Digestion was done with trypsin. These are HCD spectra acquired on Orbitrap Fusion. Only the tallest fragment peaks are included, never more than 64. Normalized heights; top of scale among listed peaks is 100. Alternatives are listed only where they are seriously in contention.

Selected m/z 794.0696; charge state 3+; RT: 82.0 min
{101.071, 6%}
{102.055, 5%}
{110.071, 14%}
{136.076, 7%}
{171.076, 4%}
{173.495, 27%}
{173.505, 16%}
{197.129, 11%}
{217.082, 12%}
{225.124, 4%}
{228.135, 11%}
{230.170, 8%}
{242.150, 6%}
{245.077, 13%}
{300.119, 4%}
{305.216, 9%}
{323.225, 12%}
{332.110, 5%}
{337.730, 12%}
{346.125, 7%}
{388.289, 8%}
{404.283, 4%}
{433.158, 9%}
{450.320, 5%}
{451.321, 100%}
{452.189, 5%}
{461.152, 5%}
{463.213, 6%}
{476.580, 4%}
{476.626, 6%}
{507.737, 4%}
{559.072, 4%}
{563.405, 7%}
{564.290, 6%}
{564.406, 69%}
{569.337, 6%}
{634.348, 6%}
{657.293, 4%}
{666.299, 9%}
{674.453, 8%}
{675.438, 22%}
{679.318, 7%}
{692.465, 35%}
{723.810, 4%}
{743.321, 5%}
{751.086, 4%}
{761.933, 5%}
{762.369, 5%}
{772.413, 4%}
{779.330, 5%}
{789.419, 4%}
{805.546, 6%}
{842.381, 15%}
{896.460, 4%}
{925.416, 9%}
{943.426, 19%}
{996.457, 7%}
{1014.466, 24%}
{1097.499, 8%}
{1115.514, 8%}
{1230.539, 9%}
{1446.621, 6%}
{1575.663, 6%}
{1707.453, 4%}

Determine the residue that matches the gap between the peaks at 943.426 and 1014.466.
The spacing of 71.040 matches alanine (A), whose residue mass is 71.037.

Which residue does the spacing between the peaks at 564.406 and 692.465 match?
A difference of 128.059 is observed; it matches glutamine (Q), residue mass 128.059.

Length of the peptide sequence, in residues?
The peptide has 18 residues.

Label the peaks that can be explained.
451.321 = y(1) +K(+304.21) | 564.406 = y(2) +L | 692.465 = y(3) +Q | 805.546 = y(4) +L | 228.135 = b(2) +VQ | 564.290 = b(5) +AQH | 679.318 = b(6) +D | 842.381 = b(7) +Y | 943.426 = b(8) +T | 1014.466 = b(9) +A | 507.737 = b(9)++ | 1115.514 = b(10) +T | 1230.539 = b(11) +D | 666.299 = b(12)++ +T | 1446.621 = b(13) +D | 723.810 = b(13)++ | 1575.663 = b(14) +E | 674.453 = y(3)-H2O | 675.438 = y(3)-NH3 | 925.416 = b(8)-H2O | 463.213 = b(8)-H2O++ | 996.457 = b(9)-H2O | 1097.499 = b(10)-H2O | 657.293 = b(12)-H2O++ | 779.330 = b(14)-H2O++ | 217.082 = int. TD | 242.150 = int. LQ | 245.077 = int. DE | 332.110 = int. DTD | 346.125 = int. TDE | 433.158 = int. TDTD | 452.189 = int. AQHD | 461.152 = int. DTDE | 101.071 = immonium Q | 102.055 = immonium E | 110.071 = immonium H | 136.076 = immonium Y | 305.216 = intact tag

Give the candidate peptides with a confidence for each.
VQAQHDYTATDTDELQLK(+304.21)
Estimated confidence: very high, 99%

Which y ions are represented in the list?
y1, y2, y3 and y4.

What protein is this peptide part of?
Myc box-dependent-interacting protein 1 (Bin1, O08539), residues 520 to 537.

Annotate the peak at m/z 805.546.
m/z 805.546 corresponds to y(4), i.e. the last 4 residues (LQLK), charge 1+.